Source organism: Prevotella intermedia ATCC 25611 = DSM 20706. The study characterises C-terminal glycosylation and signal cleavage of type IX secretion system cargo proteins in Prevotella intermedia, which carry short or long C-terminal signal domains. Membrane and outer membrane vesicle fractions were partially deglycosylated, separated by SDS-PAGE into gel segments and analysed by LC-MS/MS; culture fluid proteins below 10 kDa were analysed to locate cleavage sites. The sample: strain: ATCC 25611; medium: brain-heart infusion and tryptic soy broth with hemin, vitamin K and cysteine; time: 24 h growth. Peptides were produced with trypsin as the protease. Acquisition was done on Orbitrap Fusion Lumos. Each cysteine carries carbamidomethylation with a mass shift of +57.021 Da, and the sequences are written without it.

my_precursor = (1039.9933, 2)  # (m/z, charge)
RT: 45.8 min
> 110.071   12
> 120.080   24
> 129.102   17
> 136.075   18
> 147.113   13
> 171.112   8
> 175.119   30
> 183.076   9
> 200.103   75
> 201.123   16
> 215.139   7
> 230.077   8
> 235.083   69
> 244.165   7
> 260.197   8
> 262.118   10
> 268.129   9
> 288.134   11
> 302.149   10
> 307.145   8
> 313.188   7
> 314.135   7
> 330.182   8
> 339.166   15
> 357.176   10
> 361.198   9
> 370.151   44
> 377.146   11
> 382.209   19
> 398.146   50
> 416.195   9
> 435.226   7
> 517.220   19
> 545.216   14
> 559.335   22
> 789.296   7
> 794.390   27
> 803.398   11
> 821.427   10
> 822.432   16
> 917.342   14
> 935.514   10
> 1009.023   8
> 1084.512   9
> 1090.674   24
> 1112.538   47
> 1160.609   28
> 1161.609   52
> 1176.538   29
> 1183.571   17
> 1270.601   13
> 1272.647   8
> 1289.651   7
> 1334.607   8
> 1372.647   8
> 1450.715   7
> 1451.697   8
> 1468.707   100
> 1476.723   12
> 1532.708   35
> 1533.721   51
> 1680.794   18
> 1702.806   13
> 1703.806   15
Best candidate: AQISFPTSAPM[Oxidation]EEDVVWR (very high)
PTMs: oxidation on M11 | Chemical formula: C92H139N23O30S | Calculated monoisotopic mass: 2077.9779 Da | Mass error: -2.8 ppm | Backbone bonds with an ion: 9 of 17 | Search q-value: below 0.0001
Peaks accounted for: y1 175.119; y2 361.198; y4 559.335; y6 803.398; y9 1176.538; y11 1334.607; y13 1532.708; b2 200.103; b3 313.188; y9-CH4SO 1112.538; y10-CH4SO 1183.571; y11-CH4SO 1270.601; y13-CH4SO 1468.707; y15-CH4SO 1702.806; b2-NH3 183.076; b4-H2O 382.209; internal PTSA 357.176; imm(F) 120.080; y13 M+1 1533.721; y15-CH4SO M+1 1703.806